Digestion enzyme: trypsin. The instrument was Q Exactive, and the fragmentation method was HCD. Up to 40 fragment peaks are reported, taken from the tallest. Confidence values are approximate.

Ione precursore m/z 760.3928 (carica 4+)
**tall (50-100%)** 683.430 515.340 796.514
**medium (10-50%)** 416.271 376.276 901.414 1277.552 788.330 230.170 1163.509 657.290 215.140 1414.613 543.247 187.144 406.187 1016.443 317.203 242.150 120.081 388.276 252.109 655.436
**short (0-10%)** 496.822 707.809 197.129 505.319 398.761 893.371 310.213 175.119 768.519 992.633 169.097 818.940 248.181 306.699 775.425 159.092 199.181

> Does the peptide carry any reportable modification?
Yep: a TMT 6/10/11-plex tag on the N-terminus and carbamidomethylation on C23.

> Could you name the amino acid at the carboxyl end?
Arginine (R)

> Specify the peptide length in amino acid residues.
The peptide is 24 residues long.

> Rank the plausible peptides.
{"(+229.16)-SVVPALITLLQMEHNFDIMNHAC(+57.02)R": "almost certain"}

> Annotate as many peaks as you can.
imm F 120.081
internal PA 169.097
y1 175.119
internal IT-28 187.144
internal VP 197.129
internal IT 215.140
cleaved tag 230.170
internal LQ 242.150
internal HN 252.109
b1 317.203
a2 388.276
y3 406.187
b2 416.271
b3 515.340
y4 543.247
a5 655.436
y5 657.290
b5 683.430
y11^2 707.809
a6 768.519
y6 788.330
b6 796.514
y14-17^2 893.371
y7 901.414
b8-18 992.633
y8 1016.443
y9 1163.509
y10 1277.552
y11 1414.613